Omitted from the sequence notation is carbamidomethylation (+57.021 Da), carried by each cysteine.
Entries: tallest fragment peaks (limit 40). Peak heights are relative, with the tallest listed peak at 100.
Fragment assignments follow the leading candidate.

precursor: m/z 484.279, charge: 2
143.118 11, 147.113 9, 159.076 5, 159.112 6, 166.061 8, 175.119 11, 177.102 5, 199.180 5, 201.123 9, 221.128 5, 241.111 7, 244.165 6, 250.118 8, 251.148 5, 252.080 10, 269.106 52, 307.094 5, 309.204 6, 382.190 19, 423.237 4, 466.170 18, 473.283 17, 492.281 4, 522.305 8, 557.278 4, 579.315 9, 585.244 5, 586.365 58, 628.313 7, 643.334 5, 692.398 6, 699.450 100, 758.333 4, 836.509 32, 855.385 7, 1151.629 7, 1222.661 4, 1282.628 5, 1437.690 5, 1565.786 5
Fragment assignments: 175.119 y1, 241.111 a2, 251.148 internal HL, 269.106 b2, 382.190 b3, 473.283 y4, 586.365 y5, 699.450 y6, 836.509 y7
Potential peptides:
  MHLLGQLR | confident, 99%
Formula: C42H74N14O10S
Matched intensity: 60%
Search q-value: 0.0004
Taxon: Homo sapiens
Order not fixed by the main ion series: G5-L7

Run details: The biological source of the sample is Homo sapiens. Recorded for this sample: material: kidney glomeruli (laser-microdissected, FFPE biopsy); clinical group: membranous nephropathy. enzyme=trypsin. Analysis was carried out on Q Exactive.